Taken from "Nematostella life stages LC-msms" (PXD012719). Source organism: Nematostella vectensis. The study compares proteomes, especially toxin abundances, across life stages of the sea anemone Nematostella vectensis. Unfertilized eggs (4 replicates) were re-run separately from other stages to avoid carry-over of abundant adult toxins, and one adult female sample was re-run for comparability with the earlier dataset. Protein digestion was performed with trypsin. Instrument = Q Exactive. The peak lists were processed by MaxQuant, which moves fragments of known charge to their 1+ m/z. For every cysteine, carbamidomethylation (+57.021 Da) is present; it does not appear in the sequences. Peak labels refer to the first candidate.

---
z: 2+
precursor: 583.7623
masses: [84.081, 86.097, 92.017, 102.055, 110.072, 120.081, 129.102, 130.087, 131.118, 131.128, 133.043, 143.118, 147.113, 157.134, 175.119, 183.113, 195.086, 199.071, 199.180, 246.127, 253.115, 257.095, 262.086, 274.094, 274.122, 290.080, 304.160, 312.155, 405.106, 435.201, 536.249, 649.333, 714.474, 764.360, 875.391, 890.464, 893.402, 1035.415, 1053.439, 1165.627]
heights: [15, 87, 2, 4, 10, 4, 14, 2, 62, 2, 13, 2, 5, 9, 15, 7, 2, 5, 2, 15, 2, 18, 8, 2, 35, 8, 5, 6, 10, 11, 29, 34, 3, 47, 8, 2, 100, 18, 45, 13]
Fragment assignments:
ion	m/z
imm(L/I)	86.097
imm(E)	102.055
imm(C(cam))	133.043
y1	175.119
a2	246.127
internal CE-CO	262.086
b2	274.122
internal CE	290.080
y2	304.160
internal CED	405.106
y3	435.201
y4	536.249
y5	649.333
y6	764.360
y7-H2O	875.391
y7	893.402
y8-H2O	1035.415
y8	1053.439
Peptide call: LCEDLTMER, firm
Calculated mass: 1165.5107 Da
Precursor mass error: -0.6 ppm
Bond coverage: 8 of 8
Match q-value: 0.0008
Protein match: Uncharacterized protein (NEMVEDRAFT_v1g243058, A7S5T2)
Location: 131-139
Organism: Nematostella vectensis
Observed mass: 1165.510 Da
Cleavage: one end was not made by the enzyme